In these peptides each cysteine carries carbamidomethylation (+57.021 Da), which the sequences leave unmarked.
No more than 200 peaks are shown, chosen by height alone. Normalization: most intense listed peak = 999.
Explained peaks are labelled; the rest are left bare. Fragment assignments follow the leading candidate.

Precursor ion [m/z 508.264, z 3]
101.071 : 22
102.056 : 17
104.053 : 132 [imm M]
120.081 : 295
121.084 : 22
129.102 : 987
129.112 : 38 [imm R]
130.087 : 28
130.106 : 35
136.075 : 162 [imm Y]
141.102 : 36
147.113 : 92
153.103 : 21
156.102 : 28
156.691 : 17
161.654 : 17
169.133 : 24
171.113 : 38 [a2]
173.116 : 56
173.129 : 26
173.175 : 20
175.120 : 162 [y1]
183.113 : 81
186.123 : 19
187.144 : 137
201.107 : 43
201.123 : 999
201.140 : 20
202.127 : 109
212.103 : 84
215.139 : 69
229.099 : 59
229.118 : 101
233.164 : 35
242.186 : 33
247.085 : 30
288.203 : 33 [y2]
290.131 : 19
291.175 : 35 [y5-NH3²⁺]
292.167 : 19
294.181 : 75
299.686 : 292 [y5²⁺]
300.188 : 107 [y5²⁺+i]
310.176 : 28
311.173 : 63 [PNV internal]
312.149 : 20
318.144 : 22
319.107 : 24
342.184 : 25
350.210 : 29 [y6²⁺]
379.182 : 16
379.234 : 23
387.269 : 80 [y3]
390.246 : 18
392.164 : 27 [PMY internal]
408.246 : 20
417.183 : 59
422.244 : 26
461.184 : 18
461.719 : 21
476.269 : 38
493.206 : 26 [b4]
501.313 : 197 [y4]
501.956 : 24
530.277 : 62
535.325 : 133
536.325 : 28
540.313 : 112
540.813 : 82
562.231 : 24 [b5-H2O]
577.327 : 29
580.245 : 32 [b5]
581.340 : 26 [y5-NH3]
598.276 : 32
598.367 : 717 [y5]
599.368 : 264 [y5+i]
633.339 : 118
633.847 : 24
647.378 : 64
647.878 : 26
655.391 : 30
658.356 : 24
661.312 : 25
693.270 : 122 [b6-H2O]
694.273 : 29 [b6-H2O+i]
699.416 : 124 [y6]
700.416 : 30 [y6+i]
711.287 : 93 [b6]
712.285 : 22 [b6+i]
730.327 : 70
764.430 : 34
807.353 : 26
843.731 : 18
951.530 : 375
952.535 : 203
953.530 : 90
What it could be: {"TPMYSMITPNVLR": "high, 99%"}
Modifications: none; Chemical formula: C67H111N17O19S2; Calculated monoisotopic mass: 1521.7684 Da; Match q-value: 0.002; Neutral mass: 1521.770 Da; Order not fixed by the main ion series: T1-Y4

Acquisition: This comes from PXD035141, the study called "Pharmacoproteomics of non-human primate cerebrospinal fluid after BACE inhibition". Species: Macaca mulatta. CSF (50 µL) digested with LysC and trypsin by FASP, desalted on C18 STAGE tips. 1 µg peptides on EASY-nLC 1000, 50 cm C18 column, 270 min gradient, Q Exactive, top 10 fragmentation, label-free quantification. Sample conditions: material: cerebrospinal fluid. Digest: trypsin. Fragmentation by HCD; spectra measured on Q Exactive.